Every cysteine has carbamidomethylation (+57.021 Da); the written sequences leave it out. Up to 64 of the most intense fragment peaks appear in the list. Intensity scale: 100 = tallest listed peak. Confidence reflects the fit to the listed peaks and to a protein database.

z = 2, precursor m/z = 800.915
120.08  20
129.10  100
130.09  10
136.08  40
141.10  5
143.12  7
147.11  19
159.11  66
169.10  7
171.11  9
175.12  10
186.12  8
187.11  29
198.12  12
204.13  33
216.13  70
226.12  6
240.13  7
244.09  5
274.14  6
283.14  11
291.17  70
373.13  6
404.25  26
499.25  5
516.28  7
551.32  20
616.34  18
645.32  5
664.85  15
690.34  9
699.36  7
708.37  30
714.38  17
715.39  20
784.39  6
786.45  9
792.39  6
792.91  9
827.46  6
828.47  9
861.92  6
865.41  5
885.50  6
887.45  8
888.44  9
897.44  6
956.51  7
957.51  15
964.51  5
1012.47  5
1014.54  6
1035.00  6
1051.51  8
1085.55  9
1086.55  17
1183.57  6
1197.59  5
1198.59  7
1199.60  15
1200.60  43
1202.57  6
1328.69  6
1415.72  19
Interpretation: SVSKNEEIYFLSGK
Chance of being right: 99%
Modifications: none | Formula: C72H113N17O24 | Explained intensity: 65% | Cleavages seen: 12 of 13 | Residues the ladder does not order: S1-V2
Assigned peaks: 129.10 [y1-H2O]; 216.13 [SK internal]; 291.17 [y3]; 159.11 [a2]; 136.08 [Imm-Y]; 204.13 [y2]; 187.11 [b2]; 404.25 [y4]; 551.32 [y5]; 120.08 [Imm-F]; 147.11 [y1]; 714.38 [y6]; 1199.60 [y10]; 198.12 [SK-H2O internal]; 130.09 [y1-NH3]; 690.34 [b12-H2O²⁺]; 1085.55 [y9]; 186.12 [y2-H2O]; 887.45 [b8]; 516.28 [b5]; 956.51 [y8]; 1198.59 [b10 iso1]; 169.10 [b2-H2O]; 274.14 [b3]; 792.39 [p-NH3²⁺]; 827.46 [y7]; 373.13 [NEE internal]; 244.09 [NE internal]; 1197.59 [b10]; 499.25 [b5-NH3]; 645.32 [b6]

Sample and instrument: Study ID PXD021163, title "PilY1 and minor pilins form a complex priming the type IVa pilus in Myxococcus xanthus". Organism(s): Myxococcus xanthus DK 1622. Conditions of this sample: strain: DK1622 derivative. The proteins were cleaved with trypsin. The data come from Q Exactive.